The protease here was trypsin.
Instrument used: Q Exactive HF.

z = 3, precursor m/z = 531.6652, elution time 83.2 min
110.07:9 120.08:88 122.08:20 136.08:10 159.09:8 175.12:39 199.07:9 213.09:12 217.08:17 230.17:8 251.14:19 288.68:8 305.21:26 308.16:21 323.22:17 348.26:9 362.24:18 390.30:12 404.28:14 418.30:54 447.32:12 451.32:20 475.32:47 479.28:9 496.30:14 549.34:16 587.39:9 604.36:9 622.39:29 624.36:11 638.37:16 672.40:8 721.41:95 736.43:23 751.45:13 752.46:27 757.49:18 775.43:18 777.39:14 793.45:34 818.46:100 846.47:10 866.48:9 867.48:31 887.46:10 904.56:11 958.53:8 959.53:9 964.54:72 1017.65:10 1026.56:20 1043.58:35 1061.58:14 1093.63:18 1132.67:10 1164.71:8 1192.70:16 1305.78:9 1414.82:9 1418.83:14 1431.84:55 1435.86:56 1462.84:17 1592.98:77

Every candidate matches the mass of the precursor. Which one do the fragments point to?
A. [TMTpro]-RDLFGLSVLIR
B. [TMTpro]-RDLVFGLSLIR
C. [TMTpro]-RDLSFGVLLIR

Answer: A, [TMTpro]-RDLFGLSVLIR. Looking at matched b and y ions, we get 10 for A, 7 for B and 7 for C.

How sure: 0.99
Peak annotations: 175.12 is y1 | 587.39 is y5 | 757.49 is y7 | 904.56 is y8 | 1017.65 is y9 | 1132.67 is y10 | 288.68 is b2^2 | 1093.63 is b7 | 1192.70 is b8 | 1305.78 is b9 | 672.40 is b3-NH3 | 1164.71 is a8 | 1592.98 is p | 120.08 is immonium F | 305.21 is whole tag